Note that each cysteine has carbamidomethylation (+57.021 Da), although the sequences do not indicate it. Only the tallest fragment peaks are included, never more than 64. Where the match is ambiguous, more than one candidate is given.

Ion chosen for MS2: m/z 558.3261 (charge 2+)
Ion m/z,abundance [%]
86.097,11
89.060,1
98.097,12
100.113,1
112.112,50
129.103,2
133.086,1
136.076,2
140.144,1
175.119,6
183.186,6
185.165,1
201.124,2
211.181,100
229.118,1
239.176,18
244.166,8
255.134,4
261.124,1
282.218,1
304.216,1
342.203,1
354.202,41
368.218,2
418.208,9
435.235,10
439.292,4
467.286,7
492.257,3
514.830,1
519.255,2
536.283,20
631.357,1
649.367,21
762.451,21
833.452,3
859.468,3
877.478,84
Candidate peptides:
#1 (+26)-VIDLLTPYR, 0.85
Modified residues: an acetaldehyde adduct on the N-terminus | Calculated monoisotopic mass: 1114.6386 Da | Backbone bonds with an ion: 6 of 8 | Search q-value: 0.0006 | Taxon: Synechocystis sp. | Measured neutral mass: 1114.638 Da
Peaks accounted for: {"a2": 211.181, "y7": 877.478, "b3": 354.202, "y6": 762.451, "y5": 649.367, "y4": 536.283, "b2": 239.176, "a1": 98.097, "imm(L/I)": 86.097, "y3": 435.235, "y3-NH3": 418.208, "b4": 467.286, "y1": 175.119, "a4": 439.292, "y7-H2O": 859.468, "y4-NH3": 519.255, "internal ID-CO": 201.124, "imm(Y)": 136.076, "internal ID": 229.118, "internal IDL": 342.203, "y5-H2O": 631.357, "internal PY": 261.124}

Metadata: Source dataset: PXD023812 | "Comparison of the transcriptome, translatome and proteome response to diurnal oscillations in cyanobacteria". The sample was taken from Synechocystis sp. PCC 6803 substr. GT-I. Proteins were subjected to digestion with trypsin. For these measurements the instrument was Q Exactive HF and fragmentation was done by HCD.